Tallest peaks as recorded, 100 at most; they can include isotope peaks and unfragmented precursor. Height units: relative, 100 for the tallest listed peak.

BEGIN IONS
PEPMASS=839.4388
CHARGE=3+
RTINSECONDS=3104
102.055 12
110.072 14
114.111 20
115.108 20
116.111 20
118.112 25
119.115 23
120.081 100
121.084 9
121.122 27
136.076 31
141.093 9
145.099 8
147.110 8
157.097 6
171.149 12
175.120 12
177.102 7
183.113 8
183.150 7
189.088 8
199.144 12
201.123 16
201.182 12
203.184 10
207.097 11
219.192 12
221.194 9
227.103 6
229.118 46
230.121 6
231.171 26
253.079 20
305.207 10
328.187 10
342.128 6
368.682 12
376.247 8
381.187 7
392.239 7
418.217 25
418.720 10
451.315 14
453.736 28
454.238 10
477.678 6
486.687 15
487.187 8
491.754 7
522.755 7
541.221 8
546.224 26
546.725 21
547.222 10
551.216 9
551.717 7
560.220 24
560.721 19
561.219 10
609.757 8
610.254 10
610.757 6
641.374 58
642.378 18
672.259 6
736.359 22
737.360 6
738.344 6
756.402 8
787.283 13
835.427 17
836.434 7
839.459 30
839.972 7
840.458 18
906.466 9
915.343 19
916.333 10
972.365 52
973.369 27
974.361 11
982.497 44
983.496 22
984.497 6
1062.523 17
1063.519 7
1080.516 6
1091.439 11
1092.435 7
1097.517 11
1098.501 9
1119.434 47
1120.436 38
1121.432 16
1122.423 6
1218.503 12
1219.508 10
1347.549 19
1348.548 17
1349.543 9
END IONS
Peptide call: (itraq8)-AC(cam)EAVASSLLLDPEDPIQQR, 99%
Chemical formula: C100[13C]7H178N29[15N]O37S | Precursor error: +2.0 ppm | Intensity explained: 28% | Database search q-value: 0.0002 | Source protein: Prolyl 3-hydroxylase 1 (C7M84_009034, A0A423T7Z1) | Precursor neutral mass: 2515.295 Da | Stretches of unproven order: C2-A4, P13-E14, P16-Q19
Explained peaks:
- 175.12: y1+
- 641.37: y5+
- 756.40: y6+
- 982.50: y8+
- 491.75: y8++
- 1097.52: y9+
- 376.25: b1+
- 736.36: b4+
- 835.43: b5+
- 906.47: b6+
- 1080.52: b8+
- 1062.52: b8-H2O+
- 342.13: internal-DPE
- 102.06: imm E
- 114.11: reporter ion
- 115.11: reporter ion
- 116.11: reporter ion
- 118.11: reporter ion
- 119.12: reporter ion
- 121.12: reporter ion
- 642.38: y5+ isotope
- 737.36: b4+ isotope
- 836.43: b5+ isotope
- 983.50: y8+ isotope
- 984.50: y8+ 2nd isotope
- 1063.52: b8-H2O+ isotope

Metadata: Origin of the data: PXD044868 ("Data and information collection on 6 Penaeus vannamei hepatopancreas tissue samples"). The material is from Penaeus vannamei. The protease here was trypsin. Instrument = Q Exactive HF.